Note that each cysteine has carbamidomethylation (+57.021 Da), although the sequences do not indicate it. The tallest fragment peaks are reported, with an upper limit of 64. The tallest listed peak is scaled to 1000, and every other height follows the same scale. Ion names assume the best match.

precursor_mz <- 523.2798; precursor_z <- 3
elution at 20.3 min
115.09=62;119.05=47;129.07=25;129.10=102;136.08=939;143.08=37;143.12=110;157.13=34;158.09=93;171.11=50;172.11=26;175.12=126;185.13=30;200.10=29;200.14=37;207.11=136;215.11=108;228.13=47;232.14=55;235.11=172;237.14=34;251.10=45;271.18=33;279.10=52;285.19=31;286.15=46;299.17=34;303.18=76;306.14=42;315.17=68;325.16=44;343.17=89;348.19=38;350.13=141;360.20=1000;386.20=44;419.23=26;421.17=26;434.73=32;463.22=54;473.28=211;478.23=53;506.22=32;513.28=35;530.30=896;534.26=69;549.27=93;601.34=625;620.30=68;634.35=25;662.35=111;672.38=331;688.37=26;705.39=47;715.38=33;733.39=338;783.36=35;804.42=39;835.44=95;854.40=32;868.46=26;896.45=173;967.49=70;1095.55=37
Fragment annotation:
y(1) +R 175.12
y(2) +G 232.14
y(3) +A 303.18
y(4) +G 360.20
y(5) +I 473.28
y(5)^2 237.14
y(6) +G 530.30
y(7) +A 601.34
y(8) +A 672.38
y(9) +Y 835.44
b(2) +AK 200.14
b(3) +D 315.17
b(4) +Y 478.23
b(5) +A 549.27
b(6) +L 662.35
b(7) +A 733.39
b(8) +Y 896.45
b(9) +A 967.49
b(11) +AG 1095.55
y(1)-17 158.09
y(2)-17 215.11
y(3)-17 286.15
y(4)-17 343.17
y(6)-17 513.28
b(7)-18 715.38
a(6) 634.35
a(7) 705.39
a(8) 868.46
int. AA-28 115.09
int. AG 129.07
int. AA 143.08
int. GI-28 143.12
int. AL-28 157.13
int. GI 171.11
int. AL 185.13
int. AAG 200.10
int. YA-28 207.11
int. GIG 228.13
int. YA 235.11
int. DY-28 251.10
int. DY 279.10
int. AGIG 299.17
int. AYA 306.14
int. YAL 348.19
int. DYA 350.13
int. YALA 419.23
int. DYAL 463.22
immonium Y 136.08
Best hit: AKDYALAYAAGIGAGR (99%)
Modifications: none
Calculated mass: 1566.8154 Da
Precursor mass error: +1.4 ppm
Matched intensity: 91%
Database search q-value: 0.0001
Source protein: Ketol-acid reductoisomerase (NADP(+)) (ilvC, A3DIE1)
Residues: 161-176

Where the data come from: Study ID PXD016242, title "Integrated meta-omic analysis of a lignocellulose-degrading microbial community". Experimental condition: organism: SEM1b microbial consortium (Ruminiclostridium thermocellum, Coprothermobacter proteolyticus, Methanothermobacter thermautotrophicus and others); material: cells from culture; medium: spruce cellulose medium; time: 13 h. The sample was digested using trypsin. Acquisition: HCD on Q Exactive.